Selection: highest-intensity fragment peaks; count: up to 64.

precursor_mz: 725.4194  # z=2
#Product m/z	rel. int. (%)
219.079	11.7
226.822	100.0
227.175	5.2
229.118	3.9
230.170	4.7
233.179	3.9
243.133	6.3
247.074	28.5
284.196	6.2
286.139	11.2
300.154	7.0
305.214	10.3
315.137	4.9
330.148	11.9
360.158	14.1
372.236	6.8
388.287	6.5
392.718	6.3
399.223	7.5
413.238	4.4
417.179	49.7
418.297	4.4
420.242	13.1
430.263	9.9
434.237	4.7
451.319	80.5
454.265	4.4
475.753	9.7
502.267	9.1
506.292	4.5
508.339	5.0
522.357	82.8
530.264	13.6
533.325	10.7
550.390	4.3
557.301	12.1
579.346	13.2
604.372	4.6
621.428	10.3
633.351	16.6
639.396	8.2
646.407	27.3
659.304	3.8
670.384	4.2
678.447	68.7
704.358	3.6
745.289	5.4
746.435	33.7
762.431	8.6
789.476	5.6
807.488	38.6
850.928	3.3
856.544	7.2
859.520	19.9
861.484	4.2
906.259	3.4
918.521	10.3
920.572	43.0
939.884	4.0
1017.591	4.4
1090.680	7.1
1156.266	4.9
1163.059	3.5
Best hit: DMIGILEGVAK(+304.21)
Reliability: 99%
Also possible: nothing close
Modified residues: a TMTpro tag on K11
Chemical formula: C58[13C]7H113N13[15N]2O19S
Monoisotopic mass: 1448.8233 Da
Backbone bonds with an ion: 9 of 10
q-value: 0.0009
Taxon: Bdellovibrio bacteriovorus
Precursor neutral mass: 1448.824 Da
What each peak is: 451.319 [y1], 522.357 [y2], 621.428 [y3], 678.447 [y4], 807.488 [y5], 920.572 [y6], 1090.680 [y8], 247.074 [b2], 360.158 [b3], 417.179 [b4], 530.264 [b5], 789.476 [y5-H2O], 219.079 [a2], 502.267 [a5], 227.175 [internal-IL], 243.133 [internal-LE], 284.196 [internal-IGI], 286.139 [internal-EGV], 300.154 [internal-LEG], 399.223 [internal-LEGV], 413.238 [internal-GILE], 305.214 [tag ion]

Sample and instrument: The enzyme used for digestion was trypsin. These spectra were measured on Orbitrap Fusion Lumos.